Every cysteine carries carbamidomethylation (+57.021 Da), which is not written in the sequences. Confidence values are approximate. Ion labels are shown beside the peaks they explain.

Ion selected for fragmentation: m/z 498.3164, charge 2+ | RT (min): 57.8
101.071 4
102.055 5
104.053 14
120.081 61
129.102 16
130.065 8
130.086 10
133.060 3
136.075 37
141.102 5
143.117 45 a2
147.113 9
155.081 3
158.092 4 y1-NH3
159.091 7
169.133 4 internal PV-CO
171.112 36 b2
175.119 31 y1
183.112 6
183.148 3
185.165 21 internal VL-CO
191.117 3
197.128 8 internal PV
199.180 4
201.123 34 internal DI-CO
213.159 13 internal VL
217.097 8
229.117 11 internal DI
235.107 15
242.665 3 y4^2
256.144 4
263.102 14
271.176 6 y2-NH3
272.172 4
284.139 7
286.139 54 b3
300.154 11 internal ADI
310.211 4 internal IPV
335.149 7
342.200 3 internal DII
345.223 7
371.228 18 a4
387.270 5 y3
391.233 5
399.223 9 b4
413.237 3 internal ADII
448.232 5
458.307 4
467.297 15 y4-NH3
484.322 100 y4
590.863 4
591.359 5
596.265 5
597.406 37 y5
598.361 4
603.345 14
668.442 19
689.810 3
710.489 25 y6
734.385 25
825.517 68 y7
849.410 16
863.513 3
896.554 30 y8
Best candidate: VADIIPVLR
Confidence: 99%
Lower-ranked matches: none in contention
Error: +0.7 ppm
Share of listed intensity explained: 61%
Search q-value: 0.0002

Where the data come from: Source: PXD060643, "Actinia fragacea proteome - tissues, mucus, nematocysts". The sample was obtained from Actinia fragacea. Experimental condition: material: nematocysts; extract: SDT buffer protein extract, trypsin digest. Protease used: trypsin. MS instrument: Q Exactive HF.